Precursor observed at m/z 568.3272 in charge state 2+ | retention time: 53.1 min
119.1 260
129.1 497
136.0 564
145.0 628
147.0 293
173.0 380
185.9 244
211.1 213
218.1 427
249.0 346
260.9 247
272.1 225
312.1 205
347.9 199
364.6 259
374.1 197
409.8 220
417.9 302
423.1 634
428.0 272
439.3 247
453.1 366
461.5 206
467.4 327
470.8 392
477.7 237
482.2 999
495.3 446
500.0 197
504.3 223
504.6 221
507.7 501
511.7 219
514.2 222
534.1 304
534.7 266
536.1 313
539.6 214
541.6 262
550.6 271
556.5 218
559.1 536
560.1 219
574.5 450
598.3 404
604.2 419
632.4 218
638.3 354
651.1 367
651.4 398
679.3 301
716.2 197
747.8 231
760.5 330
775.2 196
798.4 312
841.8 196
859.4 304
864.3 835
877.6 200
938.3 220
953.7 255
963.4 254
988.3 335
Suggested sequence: TAVGKFGGSLAK 99%
Monoisotopic mass: 1134.6397 Da
Error: +0.1 ppm
Share of listed intensity explained: 30%
Stretches of unproven order: T1-A2, G4-K5, G7-L10
Explained peaks: y10++ 482.2 | y9 864.3 | a2 145.0 | parent-H2O++ 559.1 | y1-H2O 129.1 | y2 218.1 | b6 604.2 | b2 173.0 | y7 679.3 | y1 147.0 | y10 963.4 | b5-H2O 439.3 | b3 272.1 | y6-H2O 514.2

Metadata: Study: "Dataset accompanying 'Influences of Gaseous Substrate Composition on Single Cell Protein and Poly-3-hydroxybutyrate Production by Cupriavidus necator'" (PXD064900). The sample comes from Cupriavidus necator H16. Experimental condition: strain: H16 (ATCC 17699); material: cell pellet; medium: defined minimal medium DSM 55 modified. Digested with trypsin. Source instrument: Orbitrap Fusion Lumos. Low-resolution MS/MS; allow 0.5 m/z on fragment masses.